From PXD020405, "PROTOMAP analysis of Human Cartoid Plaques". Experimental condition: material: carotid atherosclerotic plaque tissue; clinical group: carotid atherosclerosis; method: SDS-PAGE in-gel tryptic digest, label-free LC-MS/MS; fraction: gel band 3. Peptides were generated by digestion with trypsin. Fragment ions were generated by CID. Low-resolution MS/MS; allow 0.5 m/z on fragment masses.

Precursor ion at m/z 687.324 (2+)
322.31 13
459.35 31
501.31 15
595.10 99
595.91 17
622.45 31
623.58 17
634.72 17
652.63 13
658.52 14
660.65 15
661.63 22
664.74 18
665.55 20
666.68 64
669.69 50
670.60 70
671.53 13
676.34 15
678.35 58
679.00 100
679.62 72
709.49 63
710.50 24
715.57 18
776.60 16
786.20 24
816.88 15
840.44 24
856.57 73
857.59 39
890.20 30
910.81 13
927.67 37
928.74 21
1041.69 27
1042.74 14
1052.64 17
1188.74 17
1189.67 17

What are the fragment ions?
- y2, 322.31
- y3, 459.35
- y4, 622.45
- y5, 709.49
- y6, 856.57
- y7, 927.67
- y8, 1041.69
- y9, 1188.74
- y9(2+), 595.10
- b6, 665.55
- b9, 1052.64
- b5-17, 501.31
- p-18(2+), 678.35
- y4 13C, 623.58
- y5 13C, 710.50
- y6 13C, 857.59
- y7 13C, 928.74
- y8 13C, 1042.74

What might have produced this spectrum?
- GQFNAFSYHFR [confident]

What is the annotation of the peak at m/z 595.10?
m/z: 595.10 | Ion: y9(2+) | Description: the last 9 residues (FNAFSYHFR), charge 2+

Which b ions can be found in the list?
b6 and b9.

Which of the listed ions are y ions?
y2, y3, y4, y5, y6, y7, y8 and y9.